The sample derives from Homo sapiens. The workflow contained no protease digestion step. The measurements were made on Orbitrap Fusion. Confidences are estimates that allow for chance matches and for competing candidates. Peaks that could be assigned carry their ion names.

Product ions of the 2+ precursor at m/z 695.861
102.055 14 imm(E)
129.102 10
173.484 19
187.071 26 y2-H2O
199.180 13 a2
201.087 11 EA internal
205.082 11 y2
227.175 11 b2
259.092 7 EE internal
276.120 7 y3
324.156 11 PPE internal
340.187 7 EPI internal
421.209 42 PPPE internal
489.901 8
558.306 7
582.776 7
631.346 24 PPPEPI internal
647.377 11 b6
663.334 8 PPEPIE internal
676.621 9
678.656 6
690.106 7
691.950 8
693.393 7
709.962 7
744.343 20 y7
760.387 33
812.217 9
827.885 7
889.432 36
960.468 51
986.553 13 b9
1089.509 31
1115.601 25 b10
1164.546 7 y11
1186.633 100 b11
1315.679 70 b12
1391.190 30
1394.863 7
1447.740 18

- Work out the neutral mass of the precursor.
  Result 1389.707 Da; calc: (m/z − 1.00728) × 2.

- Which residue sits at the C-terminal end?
  It is glycine (G).

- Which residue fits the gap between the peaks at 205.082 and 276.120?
  The spacing comes out at 71.038. That corresponds to alanine (A), residue mass 71.037.

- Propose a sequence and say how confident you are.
  LLPPPEPIEEAEG
Posterior probability: 0.99

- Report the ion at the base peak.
  Assignment for m/z 1186.633: b11, i.e. the first 11 residues (LLPPPEPIEEA), charge 1+.

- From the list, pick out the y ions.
  y2, y3, y7 and y11.

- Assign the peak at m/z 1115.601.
  The peak at m/z 1115.601 belongs to b10, i.e. the first 10 residues (LLPPPEPIEE), charge 1+.

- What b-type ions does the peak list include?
  b2, b6, b9, b10, b11 and b12.